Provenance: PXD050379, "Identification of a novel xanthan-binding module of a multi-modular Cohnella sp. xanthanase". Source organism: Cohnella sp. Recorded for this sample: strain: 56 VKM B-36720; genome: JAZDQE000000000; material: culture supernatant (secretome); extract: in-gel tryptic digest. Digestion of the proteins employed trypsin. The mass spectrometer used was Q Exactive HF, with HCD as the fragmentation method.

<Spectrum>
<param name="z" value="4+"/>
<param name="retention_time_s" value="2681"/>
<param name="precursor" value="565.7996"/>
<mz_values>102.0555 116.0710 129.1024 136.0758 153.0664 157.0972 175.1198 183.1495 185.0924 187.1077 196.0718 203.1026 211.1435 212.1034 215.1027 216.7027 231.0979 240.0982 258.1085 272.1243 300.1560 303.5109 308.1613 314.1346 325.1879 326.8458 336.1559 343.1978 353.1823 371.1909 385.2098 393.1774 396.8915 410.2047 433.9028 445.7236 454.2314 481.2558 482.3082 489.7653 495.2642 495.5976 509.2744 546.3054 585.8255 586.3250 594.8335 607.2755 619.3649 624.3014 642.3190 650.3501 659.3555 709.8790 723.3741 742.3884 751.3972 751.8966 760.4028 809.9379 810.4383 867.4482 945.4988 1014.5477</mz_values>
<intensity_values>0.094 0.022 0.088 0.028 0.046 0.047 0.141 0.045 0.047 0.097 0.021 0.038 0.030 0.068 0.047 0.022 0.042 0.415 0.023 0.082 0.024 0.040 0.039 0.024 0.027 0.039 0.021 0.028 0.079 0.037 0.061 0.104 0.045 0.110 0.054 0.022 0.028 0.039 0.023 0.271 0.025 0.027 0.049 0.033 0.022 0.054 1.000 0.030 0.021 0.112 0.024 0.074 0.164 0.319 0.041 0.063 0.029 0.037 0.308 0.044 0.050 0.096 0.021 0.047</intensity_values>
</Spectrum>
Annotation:
mz,ion
102.0555,imm E
116.0710,a1
129.1024,GV-CO internal
157.0972,GV internal
175.1198,y1
183.1495,PL-CO internal
185.0924,TT-H2O internal
187.1077,VD-CO internal
203.1026,TT internal
211.1435,PL internal
215.1027,VD internal
231.0979,TE internal
240.0982,b2-H2O
258.1085,b2
272.1243,GVD internal
326.8458,y8(3+)
343.1978,a3
353.1823,b3-H2O
371.1909,b3
385.2098,LGVD internal
396.8915,y10(3+)
410.2047,b4-H2O
481.2558,y8-NH3(2+)
489.7653,y8(2+)
509.2744,b5-H2O
546.3054,y9(2+)
585.8255,y10-H2O(2+)
586.3250,y10-NH3(2+)
594.8335,y10(2+)
624.3014,b6-H2O
650.3501,y11-H2O(2+)
659.3555,y11(2+)
709.8790,y12(2+)
723.3741,b7-H2O
751.3972,y13-H2O(2+)
751.8966,y13-NH3(2+)
760.4028,y13(2+)
809.9379,y14(2+)
810.4383,y14(2+) iso1
867.4482,y15(2+)
945.4988,y17(2+)
Candidate sequences:
  [Acetyl]-TNLGVDVTTEPLPHANRLDR (very likely)
Chemical formula: C96H158N30O33
Monoisotopic mass: 2259.1608 Da
Explained intensity: 84%
Cleavages seen: 11 of 19
From protein: Peptide ABC transporter substrate-binding protein (KB449_21935, A0ABT6TL90)
Residues: 433-452